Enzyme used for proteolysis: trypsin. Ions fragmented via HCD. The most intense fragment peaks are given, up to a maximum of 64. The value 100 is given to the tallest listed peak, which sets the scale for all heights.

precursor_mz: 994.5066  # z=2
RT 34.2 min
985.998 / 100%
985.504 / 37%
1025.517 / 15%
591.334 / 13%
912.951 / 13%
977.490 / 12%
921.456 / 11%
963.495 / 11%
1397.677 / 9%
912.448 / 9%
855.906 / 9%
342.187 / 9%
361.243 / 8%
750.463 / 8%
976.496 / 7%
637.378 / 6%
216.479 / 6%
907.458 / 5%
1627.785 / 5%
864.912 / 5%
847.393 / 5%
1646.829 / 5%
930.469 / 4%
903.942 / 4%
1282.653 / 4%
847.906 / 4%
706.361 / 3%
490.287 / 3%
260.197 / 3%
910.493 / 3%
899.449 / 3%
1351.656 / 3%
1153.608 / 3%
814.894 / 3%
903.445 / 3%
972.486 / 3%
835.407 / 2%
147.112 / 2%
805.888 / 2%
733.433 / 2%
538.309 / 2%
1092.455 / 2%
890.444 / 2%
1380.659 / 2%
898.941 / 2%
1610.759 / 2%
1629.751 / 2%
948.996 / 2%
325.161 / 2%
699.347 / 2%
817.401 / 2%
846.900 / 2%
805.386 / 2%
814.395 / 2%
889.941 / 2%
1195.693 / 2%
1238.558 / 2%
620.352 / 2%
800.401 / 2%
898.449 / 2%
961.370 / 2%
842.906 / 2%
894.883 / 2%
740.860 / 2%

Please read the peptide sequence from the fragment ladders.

The precursor at m/z 994.5066, charge 2+, has a neutral mass of 1986.999 Da.

Series: y; read from: C-terminus; start: water plus a proton (19.018):
y1 147.112: +128.094 = K
y2 260.197: +113.085 = L/I
y3 361.243: +101.046 = T
y4 490.287: +129.044 = E
y5 591.334: +101.047 = T
y6 706.361: +115.027 = D
y7 835.407: +129.046 = E
y8 963.495: +128.088 = K
y10 1238.558: +275.063 = maybe C(+57.02) + D; order not shown
y11 1351.656: +113.098 = L/I
y(n) 1646.829: +295.173 = a gap that this step does not resolve
Final y -> MH+: 341.18 = a gap that this step does not resolve

b ions read from the N-terminal end; the starting point is a proton (1.007):
b(n) 342.187: +341.180 = a gap that this step does not resolve
b(n) 538.309: +196.122 = maybe P + V; order not shown
b(n) 637.378: +99.069 = V
b(n) 750.463: +113.085 = L/I
b(n) 910.493: +160.030 = C(+57.02)
b(n) 1025.517: +115.024 = D
b(n) 1153.608: +128.091 = K
b(n) 1282.653: +129.045 = E
b(n) 1397.677: +115.024 = D
b(n) 1627.785: +230.108 = maybe E + T, or M + V; order not shown
Step from the last b ion to MH+ less water: 342.21 = a gap that this step does not resolve

That gives (341.180 Da)(196.122 Da)VLC[Carbamidomethyl]DKEDTETLK; these steps do not settle the rest. Leu and Ile weigh the same, so both are written L.

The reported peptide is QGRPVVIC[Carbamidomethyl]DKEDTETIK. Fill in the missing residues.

341.180 = QGR (calculated 341.181)
196.122 = PV (calculated 196.121)
The peptide's calculated mass is 1987.004 Da.

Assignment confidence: confident
Fragment assignments: [(147.11, "y1+"), (260.20, "y2+"), (361.24, "y3+"), (490.29, "y4+"), (591.33, "y5+"), (706.36, "y6+"), (835.41, "y7+"), (963.50, "y8+"), (1238.56, "y10+"), (1351.66, "y11+"), (1646.83, "y14+"), (930.47, "y16++"), (342.19, "b3+"), (538.31, "b5+"), (637.38, "b6+"), (750.46, "b7+"), (910.49, "b8+"), (1025.52, "b9+"), (1153.61, "b10+"), (1282.65, "b11+"), (1397.68, "b12+"), (699.35, "b12++"), (1627.79, "b14+"), (814.40, "b14++"), (864.91, "b15++"), (921.46, "b16++"), (817.40, "y7-H2O+"), (325.16, "b3-NH3+"), (620.35, "b6-NH3+"), (733.43, "b7-NH3+"), (1380.66, "b12-NH3+"), (740.86, "b13-H2O++"), (1610.76, "b14-NH3+"), (805.39, "b14-H2O++"), (805.89, "b14-NH3++"), (855.91, "b15-H2O++"), (912.45, "b16-H2O++"), (912.95, "b16-NH3++"), (985.50, "parent-H2O++"), (986.00, "parent-NH3++"), (814.89, "b14++ M+1")]